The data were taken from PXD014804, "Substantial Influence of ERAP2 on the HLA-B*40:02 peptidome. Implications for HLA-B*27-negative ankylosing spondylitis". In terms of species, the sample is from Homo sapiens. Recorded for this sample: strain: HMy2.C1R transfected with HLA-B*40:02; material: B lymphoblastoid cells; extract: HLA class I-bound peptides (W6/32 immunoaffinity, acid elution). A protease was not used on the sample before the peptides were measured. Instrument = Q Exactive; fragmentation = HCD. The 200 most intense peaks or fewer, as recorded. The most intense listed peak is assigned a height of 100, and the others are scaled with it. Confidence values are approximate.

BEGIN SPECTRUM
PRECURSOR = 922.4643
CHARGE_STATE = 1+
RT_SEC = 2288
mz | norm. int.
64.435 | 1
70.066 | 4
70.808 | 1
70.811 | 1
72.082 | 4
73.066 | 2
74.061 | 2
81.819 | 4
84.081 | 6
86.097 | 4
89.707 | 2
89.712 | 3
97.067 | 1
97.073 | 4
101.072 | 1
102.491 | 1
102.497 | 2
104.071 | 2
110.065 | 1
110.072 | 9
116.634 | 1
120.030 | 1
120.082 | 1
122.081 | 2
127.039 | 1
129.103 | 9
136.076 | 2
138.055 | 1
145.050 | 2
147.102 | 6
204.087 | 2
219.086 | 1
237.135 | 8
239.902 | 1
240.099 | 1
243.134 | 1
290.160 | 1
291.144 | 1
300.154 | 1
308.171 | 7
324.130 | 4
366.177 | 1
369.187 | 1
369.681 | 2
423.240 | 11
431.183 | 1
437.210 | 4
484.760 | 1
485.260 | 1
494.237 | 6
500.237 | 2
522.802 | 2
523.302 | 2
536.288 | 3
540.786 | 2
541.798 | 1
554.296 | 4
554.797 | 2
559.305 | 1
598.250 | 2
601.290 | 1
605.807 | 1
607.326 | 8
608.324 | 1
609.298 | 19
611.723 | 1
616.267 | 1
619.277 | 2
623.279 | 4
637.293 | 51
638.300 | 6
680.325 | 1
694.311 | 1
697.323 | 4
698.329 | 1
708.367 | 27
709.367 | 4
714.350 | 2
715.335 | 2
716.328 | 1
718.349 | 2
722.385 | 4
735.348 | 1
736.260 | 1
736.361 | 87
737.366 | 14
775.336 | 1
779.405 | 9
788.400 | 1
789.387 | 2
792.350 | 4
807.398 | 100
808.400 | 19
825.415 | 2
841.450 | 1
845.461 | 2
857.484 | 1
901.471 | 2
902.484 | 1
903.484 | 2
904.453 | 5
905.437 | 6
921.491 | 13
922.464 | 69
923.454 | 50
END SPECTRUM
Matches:
1. AEIGEHVAP 0.99
Modifications: none
Elemental formula: C40H63N11O14
Monoisotopic mass: 921.4556 Da
Explained intensity: 68%
Cleavages seen: 6 of 8
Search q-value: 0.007
From protein: Multifunctional protein CAD (CAD, P27708)
Organism: Homo sapiens
Residues the ladder does not order: A1-E2, G4-E5
Marked peaks: 70.066 = immonium P | 72.082 = immonium V | 86.097 = immonium L/I | 110.072 = immonium H | 237.135 = int(HV) | 243.134 = int(EI) | 300.154 = int(EIG) | 308.171 = int(HVA) | 324.130 = int(GEH) | 366.177 = int(EHV) | 437.210 = int(IGEH) | 500.237 = b5+ | 609.298 = y6+ | 619.277 = b6-H2O+ | 637.293 = b6+ | 638.300 = b6+ isotope | 708.367 = a7+ | 709.367 = a7+ isotope | 718.349 = b7-H2O+ | 722.385 = y7+ | 736.361 = b7+ | 737.366 = b7+ isotope | 779.405 = a8+ | 789.387 = b8-H2O+ | 807.398 = b8+ | 808.400 = b8+ isotope | 904.453 = precursor-H2O+ | 905.437 = precursor-NH3+ | 922.464 = precursor+